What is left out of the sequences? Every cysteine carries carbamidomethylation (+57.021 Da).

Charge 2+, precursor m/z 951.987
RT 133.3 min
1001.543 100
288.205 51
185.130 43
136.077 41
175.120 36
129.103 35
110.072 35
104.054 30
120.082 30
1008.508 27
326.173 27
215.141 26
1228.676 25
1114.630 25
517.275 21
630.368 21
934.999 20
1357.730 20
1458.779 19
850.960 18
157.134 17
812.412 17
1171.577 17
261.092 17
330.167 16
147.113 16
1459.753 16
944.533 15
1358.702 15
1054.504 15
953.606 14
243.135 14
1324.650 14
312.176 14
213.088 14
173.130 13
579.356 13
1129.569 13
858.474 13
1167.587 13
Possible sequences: {"IAMETENIGSNILNDLR": "99%"}
Modifications: none; Theoretical neutral mass: 1901.9517 Da; Share of listed intensity explained: 46%; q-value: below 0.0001; From protein: V-SNARE protein (VTI1, A0A1D8PJW1); Taxon: Candida albicans; Measured neutral mass: 1901.959 Da
Peak labels: y1 = 175.120; y2 = 288.205; y4 = 517.275; y5 = 630.368; y8 = 944.533; y9 = 1001.543; y10 = 1114.630; y11 = 1228.676; y12 = 1357.730; y13 = 1458.779; b2 = 185.130; a2 = 157.134; internal ME = 261.092; imm M = 104.054

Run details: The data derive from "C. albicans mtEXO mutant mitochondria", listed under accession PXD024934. The sample analysed here came from Candida albicans. Recorded for this sample: material: isolated mitochondria; extract: FASP trypsin digest. Digestion: trypsin. Fragmentation was carried out by HCD, with LTQ Orbitrap Elite as the instrument.